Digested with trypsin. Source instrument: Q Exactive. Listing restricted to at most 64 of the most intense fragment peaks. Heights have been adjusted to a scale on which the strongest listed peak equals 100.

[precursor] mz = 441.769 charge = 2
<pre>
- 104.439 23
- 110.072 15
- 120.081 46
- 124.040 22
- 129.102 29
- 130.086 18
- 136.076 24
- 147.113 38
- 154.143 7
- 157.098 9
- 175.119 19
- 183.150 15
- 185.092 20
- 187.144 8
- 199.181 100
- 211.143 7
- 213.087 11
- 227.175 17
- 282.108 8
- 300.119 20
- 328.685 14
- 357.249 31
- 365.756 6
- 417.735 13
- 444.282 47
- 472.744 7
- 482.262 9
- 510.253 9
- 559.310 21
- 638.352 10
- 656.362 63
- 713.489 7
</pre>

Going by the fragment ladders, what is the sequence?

Neutral mass 881.523 Da (precursor m/z 441.769, 2+).

Series: y; read from: C-terminus; start: water plus a proton (19.018):
y1 147.113: +128.095 = K
y3 357.249: +210.136 = a gap that may be L/I + P (this step gives no order)
y4 444.282: +87.033 = S
y5 559.310: +115.028 = D
y6 656.362: +97.052 = P
From the last y ion to the intact peptide (MH+): 226.17 = a mass that would fit L/I + L/I

So far the sequence reads [226.17]PDS[210.136]K, with masses in place of the unread parts.

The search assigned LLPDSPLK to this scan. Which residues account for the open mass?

Gap 226.17 -> LL (226.168)
Gap 210.136 -> PL (210.137)
Total: 881.522 Da calculated, 881.523 Da from the precursor.

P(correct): 99%
Explained peaks: 147.113 [y1]; 357.249 [y3]; 444.282 [y4]; 559.310 [y5]; 656.362 [y6]; 328.685 [y6^2+]; 227.175 [b2]; 129.102 [y1-H2O]; 130.086 [y1-NH3]; 638.352 [y6-H2O]; 199.181 [a2]; 157.098 [internal-SP-CO]; 183.150 [internal-LP-CO]; 185.092 [internal-SP]; 211.143 [internal-LP]; 213.087 [internal-PD]; 282.108 [internal-PDS-H2O]; 300.119 [internal-PDS]; 510.253 [internal-PDSPL]